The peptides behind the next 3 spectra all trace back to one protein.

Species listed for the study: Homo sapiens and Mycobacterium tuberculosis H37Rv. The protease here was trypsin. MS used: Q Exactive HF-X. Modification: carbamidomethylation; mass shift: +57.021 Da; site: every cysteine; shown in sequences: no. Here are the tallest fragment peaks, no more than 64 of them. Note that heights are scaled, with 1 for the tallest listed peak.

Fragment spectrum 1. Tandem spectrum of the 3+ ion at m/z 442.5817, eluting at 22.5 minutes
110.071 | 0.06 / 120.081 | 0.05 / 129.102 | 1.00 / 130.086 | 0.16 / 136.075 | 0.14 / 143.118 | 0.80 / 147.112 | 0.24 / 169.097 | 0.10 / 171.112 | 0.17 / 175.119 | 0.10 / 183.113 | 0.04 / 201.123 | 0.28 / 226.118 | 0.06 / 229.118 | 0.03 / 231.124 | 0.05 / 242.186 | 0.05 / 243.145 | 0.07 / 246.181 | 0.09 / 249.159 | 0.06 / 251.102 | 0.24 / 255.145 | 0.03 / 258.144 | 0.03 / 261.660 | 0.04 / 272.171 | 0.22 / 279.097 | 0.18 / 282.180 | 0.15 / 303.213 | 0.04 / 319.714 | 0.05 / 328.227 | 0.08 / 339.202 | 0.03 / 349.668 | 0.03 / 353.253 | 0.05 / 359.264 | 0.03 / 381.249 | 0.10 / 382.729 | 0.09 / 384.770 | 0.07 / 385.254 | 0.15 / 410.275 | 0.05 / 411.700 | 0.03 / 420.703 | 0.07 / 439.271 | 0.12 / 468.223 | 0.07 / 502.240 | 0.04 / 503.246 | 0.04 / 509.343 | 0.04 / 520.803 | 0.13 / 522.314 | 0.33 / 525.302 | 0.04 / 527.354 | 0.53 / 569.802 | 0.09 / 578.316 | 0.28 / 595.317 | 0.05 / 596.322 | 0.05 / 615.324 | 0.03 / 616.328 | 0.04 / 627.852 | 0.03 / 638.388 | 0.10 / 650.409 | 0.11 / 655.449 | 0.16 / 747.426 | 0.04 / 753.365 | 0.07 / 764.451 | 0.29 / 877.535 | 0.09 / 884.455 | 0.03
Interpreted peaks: 175.119: y1 +R; 272.171: y2 +P; 385.254: y3 +L; 522.314: y4 +H; 261.660: y4(2+); 650.409: y5 +K; 764.451: y6 +N; 382.729: y6(2+); 877.535: y7 +I; 439.271: y7(2+); 520.803: y8(2+) +Y; 578.316: y9(2+) +D; 627.852: y10(2+) +V; 171.112: b2 +AV; 255.145: y2-NH3; 747.426: y6-NH3; 569.802: y9-NH3(2+); 143.118: a2; 258.144: a3; 243.145: NK internal; 251.102: DY-CO internal; 279.097: DY internal; 110.071: imm H; 136.075: imm Y
Interpretation: AVDYINKHLPR - 99%

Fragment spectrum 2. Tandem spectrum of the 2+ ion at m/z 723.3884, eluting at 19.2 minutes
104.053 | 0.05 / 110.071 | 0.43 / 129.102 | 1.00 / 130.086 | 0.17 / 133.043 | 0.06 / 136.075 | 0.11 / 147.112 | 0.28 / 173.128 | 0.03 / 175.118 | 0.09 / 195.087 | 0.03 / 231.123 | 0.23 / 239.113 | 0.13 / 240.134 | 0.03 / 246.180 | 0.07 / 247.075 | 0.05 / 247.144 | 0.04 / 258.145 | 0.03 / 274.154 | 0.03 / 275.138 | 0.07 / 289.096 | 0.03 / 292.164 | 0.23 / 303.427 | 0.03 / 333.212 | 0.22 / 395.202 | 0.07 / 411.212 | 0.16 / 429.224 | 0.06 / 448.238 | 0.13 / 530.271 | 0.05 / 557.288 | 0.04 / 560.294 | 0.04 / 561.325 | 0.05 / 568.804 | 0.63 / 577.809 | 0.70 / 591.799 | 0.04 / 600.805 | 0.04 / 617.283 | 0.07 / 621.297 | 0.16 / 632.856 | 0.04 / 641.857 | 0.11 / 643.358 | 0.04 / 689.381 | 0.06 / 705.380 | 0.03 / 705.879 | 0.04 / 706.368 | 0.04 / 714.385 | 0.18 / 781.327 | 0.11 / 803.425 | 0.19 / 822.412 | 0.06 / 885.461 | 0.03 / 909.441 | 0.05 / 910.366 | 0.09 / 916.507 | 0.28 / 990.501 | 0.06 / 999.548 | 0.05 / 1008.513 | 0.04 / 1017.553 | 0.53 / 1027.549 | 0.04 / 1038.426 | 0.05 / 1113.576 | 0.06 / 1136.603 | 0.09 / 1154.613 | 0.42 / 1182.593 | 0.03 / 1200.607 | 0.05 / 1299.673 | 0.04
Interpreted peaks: 147.112: y1 +K; 246.180: y2 +V; 333.212: y3 +S; 448.238: y4 +D; 561.325: y5 +I; 689.381: y6 +Q; 803.425: y7 +N; 916.507: y8 +L; 1017.553: y9 +T; 1154.613: y10 +H; 577.809: y10(2+); 641.857: y11(2+) +K; 292.164: b2 +YK; 429.224: b3 +H; 530.271: b4 +T; 643.358: b5 +L; 885.461: b7 +NQ; 1113.576: b9 +ID; 557.288: b9(2+); 1200.607: b10 +S; 600.805: b10(2+); 1299.673: b11 +V; 129.102: y1-H2O; 130.086: y1-NH3; 999.548: y9-H2O; 1136.603: y10-H2O; 568.804: y10-H2O(2+); 632.856: y11-H2O(2+); 274.154: b2-H2O; 275.138: b2-NH3; 411.212: b3-H2O; 1182.593: b10-H2O; 591.799: b10-H2O(2+); 714.385: precursor-H2O(2+); 239.113: HT internal; 110.071: imm H; 136.075: imm Y
Interpretation: YKHTLNQIDSVK - 99%

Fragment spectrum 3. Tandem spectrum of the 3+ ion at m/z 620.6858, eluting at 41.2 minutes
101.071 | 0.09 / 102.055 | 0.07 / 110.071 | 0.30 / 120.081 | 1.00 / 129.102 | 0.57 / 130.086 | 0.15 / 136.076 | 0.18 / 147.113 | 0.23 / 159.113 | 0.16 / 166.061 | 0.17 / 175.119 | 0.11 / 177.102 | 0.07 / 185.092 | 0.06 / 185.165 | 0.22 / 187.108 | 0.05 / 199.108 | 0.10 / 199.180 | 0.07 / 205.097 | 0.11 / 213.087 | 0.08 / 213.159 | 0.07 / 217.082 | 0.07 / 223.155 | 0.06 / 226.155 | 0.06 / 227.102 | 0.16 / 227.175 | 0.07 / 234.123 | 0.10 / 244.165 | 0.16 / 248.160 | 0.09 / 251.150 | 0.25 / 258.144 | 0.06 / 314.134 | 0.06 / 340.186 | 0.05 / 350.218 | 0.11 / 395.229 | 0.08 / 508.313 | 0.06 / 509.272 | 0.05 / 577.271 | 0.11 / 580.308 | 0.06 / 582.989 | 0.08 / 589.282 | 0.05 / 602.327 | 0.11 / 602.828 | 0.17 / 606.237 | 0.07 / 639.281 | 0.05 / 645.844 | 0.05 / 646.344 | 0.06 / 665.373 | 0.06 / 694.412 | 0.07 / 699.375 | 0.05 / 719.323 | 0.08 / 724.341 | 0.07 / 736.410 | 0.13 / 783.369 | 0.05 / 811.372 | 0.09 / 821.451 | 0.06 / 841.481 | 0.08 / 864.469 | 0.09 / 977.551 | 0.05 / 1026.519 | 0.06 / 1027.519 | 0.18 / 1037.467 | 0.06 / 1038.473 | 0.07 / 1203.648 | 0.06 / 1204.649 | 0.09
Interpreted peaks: 147.113: y1 +K; 248.160: y2 +T; 395.229: y3 +F; 508.313: y4 +L; 694.412: y6 +SV; 841.481: y7 +F; 699.375: y12(2+); 582.989: y15(3+) +HVL; 251.150: b2 +IH; 350.218: b3 +V; 129.102: y1-H2O; 130.086: y1-NH3; 223.155: a2; 101.071: imm Q; 110.071: imm H; 120.081: imm F
Interpretation: IHVLKQDGQFSVLFTK - 99%

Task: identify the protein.
Alpha-2-HS-glycoprotein (AHSG, P12763, Bos taurus).

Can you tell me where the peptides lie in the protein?
AVDYINKHLPR (44-54), YKHTLNQIDSVK (56-67), IHVLKQDGQFSVLFTK (116-131).

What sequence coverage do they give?
11% of the protein: 39 of 359 residues.